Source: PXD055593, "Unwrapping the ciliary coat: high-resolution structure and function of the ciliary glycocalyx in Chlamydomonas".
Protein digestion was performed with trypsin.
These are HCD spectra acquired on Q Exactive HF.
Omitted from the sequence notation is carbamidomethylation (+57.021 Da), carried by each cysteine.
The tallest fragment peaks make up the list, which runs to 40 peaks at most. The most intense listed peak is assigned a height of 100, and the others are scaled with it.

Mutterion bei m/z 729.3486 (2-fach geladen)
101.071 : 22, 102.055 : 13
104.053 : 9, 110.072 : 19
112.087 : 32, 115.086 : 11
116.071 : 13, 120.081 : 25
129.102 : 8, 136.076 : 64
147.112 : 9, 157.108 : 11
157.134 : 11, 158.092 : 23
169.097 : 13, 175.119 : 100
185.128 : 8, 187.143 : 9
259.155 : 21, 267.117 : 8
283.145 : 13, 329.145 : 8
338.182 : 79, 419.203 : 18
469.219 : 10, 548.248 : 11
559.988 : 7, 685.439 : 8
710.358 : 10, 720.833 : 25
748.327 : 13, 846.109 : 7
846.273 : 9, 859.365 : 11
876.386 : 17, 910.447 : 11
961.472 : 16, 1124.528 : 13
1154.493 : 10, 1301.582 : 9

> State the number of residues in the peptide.
Length: 11 residues.

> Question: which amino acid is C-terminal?
R, that is, arginine.

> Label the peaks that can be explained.
175.12 y1 +R | 469.22 y3 +YM | 710.36 y5 +QL | 910.45 y7 +AE | 1301.58 y10 +FDE | 419.20 b3 +RFD | 548.25 b4 +E | 748.33 b6 +AE | 876.39 b7 +Q | 157.11 y1-H2O | 158.09 y1-NH3 | 859.37 b7-NH3 | 720.83 prec-NH3++ | 329.15 AEQ internal | 101.07 Imm-Q | 102.06 Imm-E | 104.05 Imm-M | 112.09 Imm-R-NH3 | 120.08 Imm-F | 136.08 Imm-Y

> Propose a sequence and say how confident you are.
- RFDEAEQLYMR, almost certain

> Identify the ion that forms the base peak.
The peak at m/z 175.119 comes from y1, that is, the last residue (R), charge 1+.

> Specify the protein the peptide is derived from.
Intraflagellar transport protein 121 (CHLRE_11g475000v5, A8JFR3), residues 744 to 754.